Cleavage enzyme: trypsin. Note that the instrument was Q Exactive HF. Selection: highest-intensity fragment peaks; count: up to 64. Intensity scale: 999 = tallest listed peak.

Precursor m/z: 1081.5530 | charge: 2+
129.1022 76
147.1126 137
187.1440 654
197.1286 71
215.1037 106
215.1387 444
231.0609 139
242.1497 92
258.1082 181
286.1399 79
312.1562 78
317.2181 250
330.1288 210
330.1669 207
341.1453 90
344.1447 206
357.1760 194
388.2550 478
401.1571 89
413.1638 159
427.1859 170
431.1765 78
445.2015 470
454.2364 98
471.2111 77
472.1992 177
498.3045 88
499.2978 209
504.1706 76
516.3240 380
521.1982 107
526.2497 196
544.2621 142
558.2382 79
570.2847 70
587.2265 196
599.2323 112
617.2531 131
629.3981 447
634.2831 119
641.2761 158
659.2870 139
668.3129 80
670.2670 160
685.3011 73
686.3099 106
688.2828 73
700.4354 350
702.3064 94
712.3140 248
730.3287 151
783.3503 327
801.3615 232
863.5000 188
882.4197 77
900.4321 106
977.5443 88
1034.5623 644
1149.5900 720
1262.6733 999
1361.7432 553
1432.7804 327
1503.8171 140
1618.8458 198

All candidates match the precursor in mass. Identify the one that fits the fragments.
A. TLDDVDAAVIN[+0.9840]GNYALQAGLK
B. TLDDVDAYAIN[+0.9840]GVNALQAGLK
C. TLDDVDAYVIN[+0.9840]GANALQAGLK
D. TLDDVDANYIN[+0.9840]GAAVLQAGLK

(A)

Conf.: 0.99
Peak assignments:
129.1022 y1-H2O
147.1126 y1
187.1440 a2
197.1286 b2-H2O
215.1037 int. DV
215.1387 b2
231.0609 int. DD
242.1497 int. LQ
258.1082 int. DAA
286.1399 int. VDA
312.1562 b3-H2O
317.2181 y3
330.1288 int. DDV
330.1669 b3
344.1447 int. LDD
357.1760 int. VDAA
388.2550 y4
427.1859 b4-H2O
526.2497 b5-H2O
544.2621 b5
629.3981 y6
641.2761 b6-H2O
659.2870 b6
700.4354 y7
712.3140 b7-H2O
730.3287 b7
783.3503 b8-H2O
801.3615 b8
863.5000 y8
882.4197 b9-H2O
900.4321 b9
977.5443 y9
1034.5623 y10
1149.5900 y11
1262.6733 y12
1361.7432 y13
1432.7804 y14
1503.8171 y15
1618.8458 y16